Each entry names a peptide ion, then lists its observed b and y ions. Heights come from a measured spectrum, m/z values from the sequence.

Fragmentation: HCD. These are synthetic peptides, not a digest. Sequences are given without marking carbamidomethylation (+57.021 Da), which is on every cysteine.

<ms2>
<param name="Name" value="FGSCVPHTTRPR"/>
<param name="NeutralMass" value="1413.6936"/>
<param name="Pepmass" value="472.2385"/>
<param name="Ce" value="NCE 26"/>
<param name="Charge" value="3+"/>
<mz>175.12 205.10 272.17 292.13 384.22 432.74 482.28 551.23 562.29 605.81 634.32 864.48</mz>
<intensity>1.7 14.3 1.0 2.9 1.3 39.6 13.2 2.8 21.8 52.4 100.0 1.3</intensity>
<assignment>"y1" "b2" "y2" "b3" "y6^2" "y7^2" "y8^2" "b5" "y9^2" "y10^2" "y11^2" "y7"</assignment>
</ms2>

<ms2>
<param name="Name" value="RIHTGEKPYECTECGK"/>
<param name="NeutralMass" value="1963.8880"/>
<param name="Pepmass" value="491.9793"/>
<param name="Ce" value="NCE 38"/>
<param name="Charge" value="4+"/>
<mz>147.11 204.13 204.13 254.65 270.19 347.69 364.16 407.25 460.26 493.21 594.26 694.36 754.29 822.46 883.33 1143.44</mz>
<intensity>51.7 79.2 79.2 13.6 44.1 23.9 100.0 72.5 27.8 33.4 58.2 46.2 50.3 18.2 29.2 22.4</intensity>
<assignment>"y1" "b3^2" "y2" "b4^2" "b2" "b6^2" "y3" "b3" "b8^2" "y4" "y5" "b6" "y6" "b7" "y7" "y9"</assignment>
</ms2>

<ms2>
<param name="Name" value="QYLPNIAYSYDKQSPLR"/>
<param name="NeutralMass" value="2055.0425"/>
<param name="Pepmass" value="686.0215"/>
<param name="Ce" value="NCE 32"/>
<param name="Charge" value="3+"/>
<mz>175.12 288.20 292.13 364.72 385.26 405.21 422.24 472.29 503.77 547.29 600.35 628.82 664.34 720.88 728.44 777.90 826.43 843.47 882.97 964.50 1006.53 1093.56 1256.63 1327.66 1440.75</mz>
<intensity>9.7 1.4 21.4 5.8 9.4 19.6 3.9 18.9 3.9 11.7 18.2 13.8 29.1 20.4 17.6 21.0 100.0 14.9 23.4 1.2 14.4 30.7 24.6 15.7 4.0</intensity>
<assignment>"y1" "y2" "b2" "y6^2" "y3" "b3" "y7^2" "y4" "y8^2" "y9^2" "y5" "y10^2" "y11^2" "y12^2" "y6" "y13^2" "y14^2" "y7" "y15^2" "y16^2" "y8" "y9" "y10" "y11" "y12"</assignment>
</ms2>

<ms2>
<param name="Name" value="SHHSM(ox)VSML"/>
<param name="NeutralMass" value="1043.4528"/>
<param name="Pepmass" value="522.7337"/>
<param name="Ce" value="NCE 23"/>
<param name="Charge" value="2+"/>
<mz>132.10 225.10 263.14 348.15 362.16 391.67 457.19 695.29 820.37 913.37</mz>
<intensity>64.8 19.2 32.2 16.2 10.1 71.6 100.0 28.7 14.7 49.5</intensity>
<assignment>"y1" "b2" "y2" "b6^2" "b3" "b7^2" "b8^2" "b6" "y7" "b8"</assignment>
</ms2>

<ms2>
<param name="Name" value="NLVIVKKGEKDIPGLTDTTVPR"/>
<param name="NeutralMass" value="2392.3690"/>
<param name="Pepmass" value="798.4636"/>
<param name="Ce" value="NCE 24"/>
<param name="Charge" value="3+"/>
<mz>175.12 228.13 272.17 327.20 371.24 440.29 472.29 528.79 539.36 555.36 573.34 585.33 612.87 669.41 688.36 706.89 717.94 789.41 795.55 799.92 802.99 853.51 863.97 902.49 911.03 928.02 959.52 977.55 1034.09 1056.57 1083.63 1169.65 1224.73 1284.68 1337.82</mz>
<intensity>2.5 24.7 13.5 26.8 2.4 11.7 2.6 81.2 3.7 7.5 13.5 5.8 12.9 100.0 8.5 2.9 8.2 26.5 5.3 11.4 21.7 5.2 12.3 4.9 7.7 14.9 16.6 20.8 36.9 89.1 24.6 4.9 4.7 4.4 19.6</intensity>
<assignment>"y1" "b2" "y2" "b3" "y3" "b4" "y4" "y10^2" "b5" "b10^2" "y5" "y11^2" "b11^2" "b12^2" "y6" "y13^2" "b13^2" "y7" "b7" "y15^2" "b15^2" "b16^2" "y16^2" "y8" "b17^2" "y17^2" "y9" "y18^2" "y19^2" "y10" "y20^2" "y11" "b11" "y12" "b12"</assignment>
</ms2>

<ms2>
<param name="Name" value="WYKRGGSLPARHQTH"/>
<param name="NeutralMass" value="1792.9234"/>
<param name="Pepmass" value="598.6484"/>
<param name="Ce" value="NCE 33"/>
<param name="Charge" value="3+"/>
<mz>156.08 257.12 385.18 418.21 423.72 474.76 522.24 634.35 636.85 691.37 705.38 722.90 749.38 769.41 804.43 819.93 846.43 948.51</mz>
<intensity>100.0 18.9 4.3 3.1 32.1 5.9 4.0 2.9 12.2 6.6 13.4 8.8 5.5 27.7 12.8 35.3 26.4 14.0</intensity>
<assignment>"y1" "y2" "y3" "b7^2" "y7^2" "b8^2" "y4" "b4" "b11^2" "b5" "b12^2" "y13^2" "y6" "b13^2" "y14^2" "b14^2" "y7" "b8"</assignment>
</ms2>